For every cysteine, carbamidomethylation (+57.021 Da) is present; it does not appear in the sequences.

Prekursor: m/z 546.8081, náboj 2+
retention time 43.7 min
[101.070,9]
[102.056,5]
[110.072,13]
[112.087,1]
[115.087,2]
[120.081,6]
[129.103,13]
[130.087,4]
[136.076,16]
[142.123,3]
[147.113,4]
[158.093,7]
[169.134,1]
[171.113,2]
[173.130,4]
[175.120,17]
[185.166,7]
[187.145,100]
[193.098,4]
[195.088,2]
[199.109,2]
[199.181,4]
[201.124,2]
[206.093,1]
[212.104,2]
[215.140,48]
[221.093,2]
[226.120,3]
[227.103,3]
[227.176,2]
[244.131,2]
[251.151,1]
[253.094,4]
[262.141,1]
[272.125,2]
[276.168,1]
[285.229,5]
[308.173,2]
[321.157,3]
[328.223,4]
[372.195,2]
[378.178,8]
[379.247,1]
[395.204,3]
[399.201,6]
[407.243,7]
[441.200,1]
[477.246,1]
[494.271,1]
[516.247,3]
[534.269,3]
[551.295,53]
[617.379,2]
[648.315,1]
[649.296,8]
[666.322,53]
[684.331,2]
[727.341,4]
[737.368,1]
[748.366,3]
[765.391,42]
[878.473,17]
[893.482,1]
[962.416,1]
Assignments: [(175.120, "y1 +R"), (395.204, "y3 +GY"), (494.271, "y4 +V"), (551.295, "y5 +G"), (666.322, "y6 +N[Deamidated]"), (765.391, "y7 +V"), (878.473, "y8 +I"), (215.140, "b2 +TL"), (328.223, "b3 +I"), (158.093, "y1-NH3"), (321.157, "y2-NH3"), (378.178, "y3-NH3"), (477.246, "y4-NH3"), (534.269, "y5-NH3"), (649.296, "y6-NH3"), (748.366, "y7-NH3"), (187.145, "a2"), (193.098, "internal GY-CO"), (199.181, "internal LI-CO"), (221.093, "internal GY"), (227.176, "internal LI"), (272.125, "internal VN[Deamidated]G"), (112.087, "Imm-R-NH3"), (136.076, "Imm-Y")]
Peptide: TLIVN[Deamidated]GVGYR [99%]
Formula: C49H81N13O15; Calculated monoisotopic mass: 1091.5975 Da; Precursor neutral mass: 1091.602 Da; Order not shown by the fragments: T1-L2, G8-Y9

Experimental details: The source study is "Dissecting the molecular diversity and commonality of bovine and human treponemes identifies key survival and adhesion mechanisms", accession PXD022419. Experimental condition: material: cell pellet. Enzyme used for proteolysis: trypsin. For these measurements the instrument was Q Exactive.